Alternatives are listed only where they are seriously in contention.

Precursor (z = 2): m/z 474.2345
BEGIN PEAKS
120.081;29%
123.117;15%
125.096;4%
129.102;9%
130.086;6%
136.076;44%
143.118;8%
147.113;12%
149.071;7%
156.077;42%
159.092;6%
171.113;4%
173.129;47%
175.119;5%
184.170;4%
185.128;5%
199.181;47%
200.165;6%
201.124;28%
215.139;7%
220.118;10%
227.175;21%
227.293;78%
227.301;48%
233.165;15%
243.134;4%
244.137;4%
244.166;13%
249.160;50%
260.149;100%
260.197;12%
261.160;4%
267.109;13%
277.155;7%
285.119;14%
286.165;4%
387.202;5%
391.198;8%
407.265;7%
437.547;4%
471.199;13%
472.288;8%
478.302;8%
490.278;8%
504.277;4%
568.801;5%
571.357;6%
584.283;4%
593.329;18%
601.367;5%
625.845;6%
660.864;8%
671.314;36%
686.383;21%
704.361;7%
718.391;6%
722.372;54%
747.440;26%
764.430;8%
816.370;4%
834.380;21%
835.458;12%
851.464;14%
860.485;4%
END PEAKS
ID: IYSLWEH (prob. 99%)
PTMs: none; Calculated monoisotopic mass: 946.4549 Da; Bond coverage: 6 of 6; Source protein: Apolipoprotein B-100 (APOB, P04114); Protein positions: 3559-3565; Organism: Homo sapiens; Specificity: one end was not made by the enzyme; Order taken from the database: none
Marked peaks:
BEGIN PEAKS
120.081;29% "none"
123.117;15% "none"
125.096;4% "none"
129.102;9% "none"
130.086;6% "none"
136.076;44% "Imm-Y"
143.118;8% "none"
147.113;12% "none"
149.071;7% "none"
156.077;42% "y1"
159.092;6% "Imm-W"
171.113;4% "none"
173.129;47% "none"
175.119;5% "none"
184.170;4% "none"
185.128;5% "none"
199.181;47% "none"
200.165;6% "none"
201.124;28% "none"
215.139;7% "none"
220.118;10% "none"
227.175;21% "none"
227.293;78% "none"
227.301;48% "none"
233.165;15% "none"
243.134;4% "none"
244.137;4% "none"
244.166;13% "none"
249.160;50% "a2"
260.149;100% "none"
260.197;12% "none"
261.160;4% "none"
267.109;13% "y2-H2O"
277.155;7% "b2"
285.119;14% "y2"
286.165;4% "none"
387.202;5% "int SLW"
391.198;8% "none"
407.265;7% "none"
437.547;4% "none"
471.199;13% "y3"
472.288;8% "none"
478.302;8% "none"
490.278;8% "none"
504.277;4% "none"
568.801;5% "none"
571.357;6% "none"
584.283;4% "y4"
593.329;18% "none"
601.367;5% "none"
625.845;6% "none"
660.864;8% "none"
671.314;36% "y5"
686.383;21% "none"
704.361;7% "none"
718.391;6% "none"
722.372;54% "none"
747.440;26% "none"
764.430;8% "none"
816.370;4% "y6-H2O"
834.380;21% "y6"
835.458;12% "none"
851.464;14% "none"
860.485;4% "none"
END PEAKS

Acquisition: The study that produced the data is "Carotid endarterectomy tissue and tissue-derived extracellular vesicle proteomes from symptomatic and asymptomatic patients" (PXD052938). The sample was taken from Homo sapiens. Tissue was pulverised and extracted in RIPA buffer. EVs were isolated by collagenase digestion, size exclusion chromatography and density gradient ultracentrifugation. Digestion used the PreOmics iST kit (Lys-C/trypsin). Label-free LC-MS/MS was run on an Orbitrap Exploris 480. The enzyme used for digestion was trypsin. Instrument: Orbitrap Exploris 480 (fragmentation by HCD).